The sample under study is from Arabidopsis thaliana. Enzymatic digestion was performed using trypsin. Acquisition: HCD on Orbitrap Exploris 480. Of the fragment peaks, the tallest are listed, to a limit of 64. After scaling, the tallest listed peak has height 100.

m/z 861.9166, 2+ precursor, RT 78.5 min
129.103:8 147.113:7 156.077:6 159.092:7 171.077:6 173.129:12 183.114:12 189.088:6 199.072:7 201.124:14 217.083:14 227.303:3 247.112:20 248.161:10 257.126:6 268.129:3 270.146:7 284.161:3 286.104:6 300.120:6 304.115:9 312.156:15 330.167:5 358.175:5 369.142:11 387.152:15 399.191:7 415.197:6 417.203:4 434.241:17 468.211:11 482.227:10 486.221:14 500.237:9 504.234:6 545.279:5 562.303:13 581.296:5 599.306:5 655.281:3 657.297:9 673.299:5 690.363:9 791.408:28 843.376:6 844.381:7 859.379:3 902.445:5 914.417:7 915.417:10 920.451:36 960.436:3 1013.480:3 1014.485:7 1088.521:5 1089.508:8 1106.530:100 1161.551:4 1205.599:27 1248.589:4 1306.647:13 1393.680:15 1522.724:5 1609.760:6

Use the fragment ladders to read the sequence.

Precursor m/z 861.9166, charge 2+, neutral mass 1721.819 Da.

Series: y; read from: C-terminus; start: water plus a proton (19.018):
y1 147.113: +128.095 = K
y2 248.161: +101.048 = T
y3 434.241: +186.080 = W
y4 562.303: +128.062 = Q
y5 690.363: +128.060 = Q
y6 791.408: +101.045 = T
y7 920.451: +129.043 = E
y8 1106.530: +186.079 = W
y9 1205.599: +99.069 = V
y10 1306.647: +101.048 = T
y11 1393.680: +87.033 = S
y12 1522.724: +129.044 = E
y13 1609.760: +87.036 = S
The gap from the last y ion to the whole peptide (MH+) is 113.07, which corresponds to L/I

b ladder, read from the N-terminal end, beginning with a proton (1.007):
b2 201.124: +200.117 = perhaps L/I + S, or T + V (order unknown)
b3 330.167: +129.043 = E
b4 417.203: +87.036 = S
b? 1161.551: +744.348 = an unread stretch

We match the spectrum to ISESTVWETQQWTK, calculated mass 1721.826 Da. Telling L from I takes more than these masses.

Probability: 99%
Peak identities:
1106.530 → y8
920.451 → y7
791.408 → y6
1205.599 → y9
434.241 → y3
1393.680 → y11
312.156 → b3-H2O
217.083 → SE internal
201.124 → b2
1306.647 → y10
562.303 → y4
173.129 → a2
183.114 → b2-H2O
248.161 → y2
500.237 → b5-H2O
304.115 → SES internal
690.363 → y5
1089.508 → y8-NH3
129.103 → y1-H2O
199.072 → SE-H2O internal
147.113 → y1
399.191 → b4-H2O
159.092 → imm W
286.104 → SES-H2O internal
189.088 → ST internal
415.197 → VWE internal
171.077 → ST-H2O internal
1609.760 → y13
257.126 → QQ internal
358.175 → TQQ internal
330.167 → b3
1088.521 → y8-H2O
1522.724 → y12
902.445 → y7-H2O
599.306 → b6-H2O
545.279 → y4-NH3
417.203 → b4
1161.551 → b10